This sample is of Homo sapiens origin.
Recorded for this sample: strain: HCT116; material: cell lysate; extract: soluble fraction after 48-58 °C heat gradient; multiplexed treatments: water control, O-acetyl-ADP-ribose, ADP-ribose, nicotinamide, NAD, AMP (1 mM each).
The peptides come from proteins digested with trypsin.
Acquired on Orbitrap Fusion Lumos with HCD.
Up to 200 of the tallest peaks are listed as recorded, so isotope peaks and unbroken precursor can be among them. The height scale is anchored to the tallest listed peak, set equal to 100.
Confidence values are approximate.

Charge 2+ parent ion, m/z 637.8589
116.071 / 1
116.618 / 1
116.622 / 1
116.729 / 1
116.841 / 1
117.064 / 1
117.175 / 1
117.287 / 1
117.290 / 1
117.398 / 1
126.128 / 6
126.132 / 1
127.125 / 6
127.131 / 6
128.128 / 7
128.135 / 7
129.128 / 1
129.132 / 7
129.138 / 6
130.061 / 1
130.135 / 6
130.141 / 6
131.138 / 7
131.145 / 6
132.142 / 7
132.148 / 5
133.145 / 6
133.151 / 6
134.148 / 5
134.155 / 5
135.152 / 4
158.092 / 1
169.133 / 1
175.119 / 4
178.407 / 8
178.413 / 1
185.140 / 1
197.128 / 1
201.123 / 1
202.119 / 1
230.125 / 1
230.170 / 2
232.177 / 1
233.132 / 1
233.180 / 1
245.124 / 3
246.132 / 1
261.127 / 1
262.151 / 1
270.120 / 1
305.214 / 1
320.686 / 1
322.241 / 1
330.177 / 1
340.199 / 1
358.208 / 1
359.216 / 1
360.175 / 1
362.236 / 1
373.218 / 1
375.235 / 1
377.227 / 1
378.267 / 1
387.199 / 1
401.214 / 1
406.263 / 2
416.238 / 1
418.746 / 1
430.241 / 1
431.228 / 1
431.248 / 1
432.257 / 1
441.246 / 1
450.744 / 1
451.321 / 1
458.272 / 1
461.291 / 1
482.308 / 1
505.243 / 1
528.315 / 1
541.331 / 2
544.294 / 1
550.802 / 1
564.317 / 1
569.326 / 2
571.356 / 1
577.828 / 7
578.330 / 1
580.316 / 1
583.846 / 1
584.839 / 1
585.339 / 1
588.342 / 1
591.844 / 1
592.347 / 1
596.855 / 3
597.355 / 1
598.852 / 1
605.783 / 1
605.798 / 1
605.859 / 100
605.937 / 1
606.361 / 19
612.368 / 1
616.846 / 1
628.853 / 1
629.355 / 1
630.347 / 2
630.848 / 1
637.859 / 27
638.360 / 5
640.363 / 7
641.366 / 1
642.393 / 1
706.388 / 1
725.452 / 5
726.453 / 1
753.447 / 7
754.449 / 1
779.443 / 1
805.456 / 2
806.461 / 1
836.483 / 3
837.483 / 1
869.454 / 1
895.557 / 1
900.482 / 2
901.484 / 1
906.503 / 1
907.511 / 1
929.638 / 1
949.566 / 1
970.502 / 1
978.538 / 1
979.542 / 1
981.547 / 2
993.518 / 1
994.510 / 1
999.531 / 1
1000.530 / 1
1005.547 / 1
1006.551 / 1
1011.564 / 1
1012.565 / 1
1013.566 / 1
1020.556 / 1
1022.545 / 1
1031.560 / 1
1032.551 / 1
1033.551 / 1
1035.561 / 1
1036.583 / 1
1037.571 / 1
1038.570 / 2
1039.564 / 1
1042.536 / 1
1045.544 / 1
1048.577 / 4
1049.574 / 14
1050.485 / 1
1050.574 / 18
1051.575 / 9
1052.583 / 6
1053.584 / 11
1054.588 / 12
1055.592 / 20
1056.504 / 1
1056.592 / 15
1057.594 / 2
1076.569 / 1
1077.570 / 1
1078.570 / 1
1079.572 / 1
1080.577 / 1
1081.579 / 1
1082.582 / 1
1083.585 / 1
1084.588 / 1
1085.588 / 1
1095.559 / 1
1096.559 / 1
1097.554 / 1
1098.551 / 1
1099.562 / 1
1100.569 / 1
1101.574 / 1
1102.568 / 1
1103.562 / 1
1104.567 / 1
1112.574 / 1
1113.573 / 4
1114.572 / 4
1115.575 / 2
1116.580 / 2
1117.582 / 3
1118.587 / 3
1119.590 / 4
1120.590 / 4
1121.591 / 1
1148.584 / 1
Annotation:
175.12	y1
262.15	y2
375.24	y3
706.39	y6
869.45	y7
406.26	b1
569.33	b2
640.36	b3
753.45	b4
900.48	b5
1013.57	b6
158.09	y1-NH3
245.12	y2-NH3
358.21	y3-NH3
458.27	y4-CH4SO
505.24	y4-NH3
571.36	y5-CH4SO
642.39	y6-CH4SO
805.46	y7-CH4SO
836.48	b5-CH4SO
949.57	b6-CH4SO
1082.58	b7-H2O
378.27	a1
541.33	a2
612.37	a3
725.45	a4
605.86	p-CH4SO++
628.85	p-H2O++
637.86	p++
305.21	cleaved tag
126.13	reporter
126.13	reporter
127.13	reporter
127.13	reporter
128.13	reporter
128.14	reporter
129.13	reporter
129.13	reporter
129.14	reporter
130.14	reporter
130.14	reporter
131.14	reporter
131.15	reporter
132.14	reporter
132.15	reporter
133.15	reporter
133.15	reporter
134.15	reporter
134.16	reporter
135.15	reporter
606.36	p-CH4SO++ 13C
629.36	p-H2O++ 13C
638.36	p++ 13C
641.37	b3 13C
726.45	a4 13C
754.45	b4 13C
806.46	y7-CH4SO 13C
837.48	b5-CH4SO 13C
901.48	b5 13C
1083.59	b7-H2O 13C
1084.59	b7-H2O 13C2
1085.59	b7-H2O 13C3
Peptide: [TMTpro]-TYAIM[Oxidation]ISR, probability 80%